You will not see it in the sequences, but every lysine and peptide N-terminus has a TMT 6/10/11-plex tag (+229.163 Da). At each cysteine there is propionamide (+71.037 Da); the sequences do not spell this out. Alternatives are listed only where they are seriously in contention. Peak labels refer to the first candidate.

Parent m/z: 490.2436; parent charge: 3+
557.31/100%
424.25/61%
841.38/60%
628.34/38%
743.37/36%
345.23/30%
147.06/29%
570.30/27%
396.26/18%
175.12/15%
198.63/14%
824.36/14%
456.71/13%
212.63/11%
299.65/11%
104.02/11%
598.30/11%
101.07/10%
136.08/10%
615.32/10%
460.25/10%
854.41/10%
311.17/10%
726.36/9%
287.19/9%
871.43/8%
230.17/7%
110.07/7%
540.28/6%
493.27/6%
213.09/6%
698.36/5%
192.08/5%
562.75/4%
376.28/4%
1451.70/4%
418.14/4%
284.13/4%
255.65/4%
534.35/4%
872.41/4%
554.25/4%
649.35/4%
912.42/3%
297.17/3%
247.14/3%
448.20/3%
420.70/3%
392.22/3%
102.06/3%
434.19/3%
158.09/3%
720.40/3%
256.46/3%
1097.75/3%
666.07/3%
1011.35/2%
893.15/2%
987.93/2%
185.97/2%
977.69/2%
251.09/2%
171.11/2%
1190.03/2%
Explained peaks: 175.12 = y1+, 345.23 = y3+, 460.25 = y4+, 557.31 = y5+, 628.34 = y6+, 743.37 = y7+, 871.43 = y8+, 287.19 = b1+, 424.25 = b2+, 212.63 = b2++, 598.30 = b3+, 299.65 = b3++, 726.36 = b4+, 841.38 = b5+, 912.42 = b6+, 456.71 = b6++, 158.09 = y1-NH3+, 540.28 = y5-NH3+, 854.41 = y8-NH3+, 824.36 = b5-NH3+, 448.20 = b6-NH3++, 396.26 = a2+, 570.30 = a3+, 698.36 = a4+, 171.11 = internal AV, 213.09 = internal PD, 284.13 = internal DAP, 418.14 = internal CQD, 101.07 = immonium Q, 110.07 = immonium H, 230.17 = tag ion
Likeliest peptide: GHCQDAPDAVR [0.99]
Chemical formula: C57[13C]4H98N19[15N]O20S | Theoretical neutral mass: 1467.7092 Da | Precursor error: -0.1 ppm | Bonds covered: 9 of 10 | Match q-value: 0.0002 | Protein match: Sprouty-related, EVH1 domain-containing protein 2 (Spred2, Q924S7) | Location: 316-326 | Species: Mus musculus | Observed mass: 1467.709 Da | Residues the ladder does not order: A9-V10

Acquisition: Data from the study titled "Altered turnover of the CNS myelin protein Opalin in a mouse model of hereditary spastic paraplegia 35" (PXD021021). The sample was prepared from Mus musculus. Sample details: material: brain myelin; mixed conditions: wild type and FA2H knockout at 6, 13 and 17 months. Protease used: trypsin. Which instrument? LTQ Orbitrap Velos. Charge deconvolution was applied to those fragments whose charge was readable.